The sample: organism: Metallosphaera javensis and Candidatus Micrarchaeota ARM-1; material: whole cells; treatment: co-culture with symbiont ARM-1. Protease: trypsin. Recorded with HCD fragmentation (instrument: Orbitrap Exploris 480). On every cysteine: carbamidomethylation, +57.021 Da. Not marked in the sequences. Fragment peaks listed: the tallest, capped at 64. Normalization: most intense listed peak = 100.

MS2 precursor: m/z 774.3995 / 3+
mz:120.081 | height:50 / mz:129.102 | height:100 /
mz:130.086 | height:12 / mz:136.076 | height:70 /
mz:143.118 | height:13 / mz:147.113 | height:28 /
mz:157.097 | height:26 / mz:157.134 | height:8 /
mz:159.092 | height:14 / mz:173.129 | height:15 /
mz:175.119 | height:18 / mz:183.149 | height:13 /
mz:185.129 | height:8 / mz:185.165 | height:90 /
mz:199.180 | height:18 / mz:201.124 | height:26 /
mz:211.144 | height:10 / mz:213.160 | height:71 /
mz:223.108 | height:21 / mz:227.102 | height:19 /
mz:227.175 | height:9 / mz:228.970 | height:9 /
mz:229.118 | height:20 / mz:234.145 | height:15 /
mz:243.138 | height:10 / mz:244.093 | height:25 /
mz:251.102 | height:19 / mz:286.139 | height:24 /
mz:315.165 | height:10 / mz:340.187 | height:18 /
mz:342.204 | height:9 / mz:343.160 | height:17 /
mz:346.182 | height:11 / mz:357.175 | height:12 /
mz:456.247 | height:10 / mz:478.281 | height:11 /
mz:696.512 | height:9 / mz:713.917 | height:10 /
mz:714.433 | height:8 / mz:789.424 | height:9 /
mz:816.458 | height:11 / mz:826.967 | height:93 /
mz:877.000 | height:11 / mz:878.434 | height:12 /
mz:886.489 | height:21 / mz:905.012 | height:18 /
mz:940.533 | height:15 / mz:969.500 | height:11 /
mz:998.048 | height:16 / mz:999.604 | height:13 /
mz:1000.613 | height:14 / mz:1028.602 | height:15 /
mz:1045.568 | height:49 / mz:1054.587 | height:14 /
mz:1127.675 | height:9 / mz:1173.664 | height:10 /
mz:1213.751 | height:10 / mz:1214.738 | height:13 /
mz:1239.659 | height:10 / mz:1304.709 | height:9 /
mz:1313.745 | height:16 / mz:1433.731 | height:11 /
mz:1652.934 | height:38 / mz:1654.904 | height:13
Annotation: nothing assigned
Sequence: none found
Observed mass: 2320.177 Da